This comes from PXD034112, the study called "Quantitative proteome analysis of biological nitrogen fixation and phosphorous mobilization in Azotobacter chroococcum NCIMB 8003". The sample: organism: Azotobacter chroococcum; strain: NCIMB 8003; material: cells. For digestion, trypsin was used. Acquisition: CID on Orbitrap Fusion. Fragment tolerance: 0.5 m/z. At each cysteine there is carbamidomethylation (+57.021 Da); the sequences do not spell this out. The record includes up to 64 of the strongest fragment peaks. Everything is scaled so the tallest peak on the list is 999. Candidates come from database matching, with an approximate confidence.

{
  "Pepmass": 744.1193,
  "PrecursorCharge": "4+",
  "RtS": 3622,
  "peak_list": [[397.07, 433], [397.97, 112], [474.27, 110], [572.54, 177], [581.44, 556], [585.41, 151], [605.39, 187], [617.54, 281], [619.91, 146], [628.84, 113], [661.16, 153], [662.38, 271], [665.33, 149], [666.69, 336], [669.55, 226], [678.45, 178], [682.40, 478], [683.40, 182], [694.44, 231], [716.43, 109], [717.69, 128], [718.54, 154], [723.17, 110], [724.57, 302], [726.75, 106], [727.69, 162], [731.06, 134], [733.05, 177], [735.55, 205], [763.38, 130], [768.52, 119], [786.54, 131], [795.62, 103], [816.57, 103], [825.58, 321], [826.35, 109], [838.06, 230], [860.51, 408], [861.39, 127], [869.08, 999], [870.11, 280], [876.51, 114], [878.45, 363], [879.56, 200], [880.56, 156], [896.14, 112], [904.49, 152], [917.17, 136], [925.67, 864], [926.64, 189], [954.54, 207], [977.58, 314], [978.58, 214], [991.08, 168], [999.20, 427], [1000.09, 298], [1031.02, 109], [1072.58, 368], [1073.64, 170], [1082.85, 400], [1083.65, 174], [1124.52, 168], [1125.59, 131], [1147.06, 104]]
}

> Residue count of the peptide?
Peptide length = 25 residues.

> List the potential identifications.
LSFDKLSSVFLSNTNHEEDQPCHLR
Certainty: 0.99

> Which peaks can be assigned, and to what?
{"y4": 585.41, "y5-NH3": 665.33, "y16³⁺": 666.69, "y5": 682.40, "y5 13C": 683.40, "y12²⁺": 768.52, "y13²⁺": 825.58, "y14²⁺": 869.08, "b8": 878.45, "b8 13C": 879.56, "y15²⁺ or y7": 925.67, "b9": 977.58, "b9 13C": 978.58, "y16²⁺": 999.20, "b19²⁺": 1082.85, "b10": 1124.52, "b10 13C": 1125.59}

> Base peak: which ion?
The signal at m/z 869.08 corresponds to y14²⁺, namely the last 14 residues (SNTNHEEDQPCHLR), charge 2+.